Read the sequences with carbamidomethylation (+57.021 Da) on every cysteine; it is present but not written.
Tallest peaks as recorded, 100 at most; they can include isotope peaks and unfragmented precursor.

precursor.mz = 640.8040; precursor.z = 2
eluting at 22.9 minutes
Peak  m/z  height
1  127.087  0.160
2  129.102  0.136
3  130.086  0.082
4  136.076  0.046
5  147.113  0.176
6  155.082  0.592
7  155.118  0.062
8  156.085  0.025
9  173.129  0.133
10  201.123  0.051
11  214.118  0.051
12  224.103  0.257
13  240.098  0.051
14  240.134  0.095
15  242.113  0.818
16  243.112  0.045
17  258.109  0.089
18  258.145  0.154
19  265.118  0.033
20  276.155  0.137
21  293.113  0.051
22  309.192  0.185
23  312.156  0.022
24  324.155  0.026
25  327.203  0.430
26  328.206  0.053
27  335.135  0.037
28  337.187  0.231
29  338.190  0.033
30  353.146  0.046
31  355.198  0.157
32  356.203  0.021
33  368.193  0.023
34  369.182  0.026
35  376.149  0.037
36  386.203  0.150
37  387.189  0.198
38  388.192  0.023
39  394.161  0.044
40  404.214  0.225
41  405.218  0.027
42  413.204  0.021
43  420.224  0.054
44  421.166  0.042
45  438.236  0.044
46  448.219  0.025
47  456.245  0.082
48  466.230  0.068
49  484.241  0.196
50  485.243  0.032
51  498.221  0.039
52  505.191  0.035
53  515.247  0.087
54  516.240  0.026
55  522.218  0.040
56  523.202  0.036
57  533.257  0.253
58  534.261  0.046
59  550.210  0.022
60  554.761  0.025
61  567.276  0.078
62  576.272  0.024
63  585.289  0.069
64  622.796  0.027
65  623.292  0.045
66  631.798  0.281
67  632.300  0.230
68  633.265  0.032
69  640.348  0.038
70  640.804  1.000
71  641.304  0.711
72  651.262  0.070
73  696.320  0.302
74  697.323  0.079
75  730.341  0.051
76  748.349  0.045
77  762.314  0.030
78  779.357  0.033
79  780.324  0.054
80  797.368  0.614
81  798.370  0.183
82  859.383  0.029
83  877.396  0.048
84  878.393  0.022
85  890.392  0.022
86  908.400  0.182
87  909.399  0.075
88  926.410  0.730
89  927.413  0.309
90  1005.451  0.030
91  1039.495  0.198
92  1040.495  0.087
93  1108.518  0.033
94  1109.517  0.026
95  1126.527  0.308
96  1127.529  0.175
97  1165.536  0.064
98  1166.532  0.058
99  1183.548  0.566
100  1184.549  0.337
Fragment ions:
  147.113 y1
  276.155 y2
  404.214 y3
  533.257 y4
  696.320 y5
  797.368 y6
  926.410 y7
  1039.495 y8
  1126.527 y9
  1183.548 y10
  155.082 b2
  242.113 b3
  355.198 b4
  484.241 b5
  585.289 b6
  748.349 b7
  877.396 b8
  1005.451 b9
  129.102 y1-H2O
  130.086 y1-NH3
  258.145 y2-H2O
  386.203 y3-H2O
  387.189 y3-NH3
  515.247 y4-H2O
  779.357 y6-H2O
  908.400 y7-H2O
  1108.518 y9-H2O
  554.761 y9-H2O++
  1165.536 y10-H2O
  224.103 b3-H2O
  337.187 b4-H2O
  466.230 b5-H2O
  567.276 b6-H2O
  730.341 b7-H2O
  859.383 b8-H2O
  127.087 a2
  214.118 a3
  327.203 a4
  456.245 a5
  631.798 p-H2O++
  640.804 p++
  173.129 internal SI-CO
  201.123 internal SI
  240.098 internal EQ-H2O
  258.109 internal EQ
  265.118 internal TY
  293.113 internal YE
  376.149 internal ETY-H2O
  394.161 internal ETY
  522.218 internal TYEQ
  523.202 internal ETYE
  136.076 Y immonium
  156.085 b2 iso1
  328.206 a4 iso1
  338.190 b4-H2O iso1
  356.203 b4 iso1
  388.192 y3-NH3 iso1
  405.218 y3 iso1
  485.243 b5 iso1
  534.261 y4 iso1
  632.300 p-H2O++ iso1
  641.304 p++ iso1
  697.323 y5 iso1
  798.370 y6 iso1
  878.393 b8 iso1
  909.399 y7-H2O iso1
  927.413 y7 iso1
  1040.495 y8 iso1
  1109.517 y9-H2O iso1
  1127.529 y9 iso1
  1166.532 y10-H2O iso1
  1184.549 y10 iso1
Matches: {"PGSIETYEQEK": "secure, 99%"}
Chemical formula: C55H85N13O22
Calculated mass: 1279.5932 Da
Residues the ladder does not order: none

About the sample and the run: Recorded for this sample: run type: standard. The method of fragmentation was HCD. No biological sample was used; the peptides were synthesised.